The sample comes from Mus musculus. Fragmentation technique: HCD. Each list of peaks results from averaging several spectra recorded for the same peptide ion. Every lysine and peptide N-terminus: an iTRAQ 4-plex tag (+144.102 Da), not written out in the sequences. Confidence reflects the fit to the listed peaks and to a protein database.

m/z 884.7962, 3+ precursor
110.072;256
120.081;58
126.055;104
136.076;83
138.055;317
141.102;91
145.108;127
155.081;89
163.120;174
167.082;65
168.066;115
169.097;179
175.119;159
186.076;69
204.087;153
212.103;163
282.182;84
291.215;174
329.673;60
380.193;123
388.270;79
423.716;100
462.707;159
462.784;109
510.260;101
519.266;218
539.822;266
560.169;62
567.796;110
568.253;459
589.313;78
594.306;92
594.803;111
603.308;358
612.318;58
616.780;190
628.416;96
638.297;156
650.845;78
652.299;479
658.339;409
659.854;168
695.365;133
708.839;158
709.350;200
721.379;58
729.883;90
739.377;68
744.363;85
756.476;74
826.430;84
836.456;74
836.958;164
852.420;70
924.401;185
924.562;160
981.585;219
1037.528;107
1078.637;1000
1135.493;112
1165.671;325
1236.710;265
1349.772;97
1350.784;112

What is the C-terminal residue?
Arginine, i.e. R.

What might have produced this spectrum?
GSGRSS[Phospho]PAPNPALASPGPAQLQLVR (prob. 95%)

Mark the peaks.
{"141.102": "internal-PA-CO", "145.108": "whole tag", "155.081": "internal-PG", "169.097": "internal-PA", "175.119": "y1", "212.103": "internal-PN", "282.182": "internal-PAL", "329.673": "b6-H3PO4^2+", "380.193": "internal-PAPN", "462.707": "b8^2+", "462.784": "y8^2+", "519.266": "b10-H3PO4^2+", "539.822": "y10^2+", "567.796": "b11-H3PO4^2+", "568.253": "b10^2+", "589.313": "b5", "603.308": "b12-H3PO4^2+", "616.780": "b11^2+", "628.416": "y5", "652.299": "b12^2+", "658.339": "b6-H3PO4", "659.854": "b13-H3PO4^2+", "695.365": "b14-H3PO4^2+", "708.839": "b13^2+", "709.350": "b13^2+ isotope", "744.363": "b14^2+", "756.476": "y6", "826.430": "b8-H3PO4", "924.401": "b8", "924.562": "y8", "981.585": "y9", "1037.528": "b10-H3PO4", "1078.637": "y10", "1135.493": "b10", "1165.671": "y11", "1236.710": "y12", "1349.772": "y13", "1350.784": "y13 isotope"}

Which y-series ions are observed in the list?
y1, y5, y6, y8, y9, y10, y11, y12 and y13.

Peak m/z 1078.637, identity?
Peak m/z 1078.637 -> y10: the last 10 residues (PGPAQLQLVR), charge 1+.

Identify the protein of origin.
KN motif and ankyrin repeat domain-containing protein 3 (Kank3, Q9Z1P7), residues 162 to 186.

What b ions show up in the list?
b5, b8, b10, b11, b12, b13 and b14.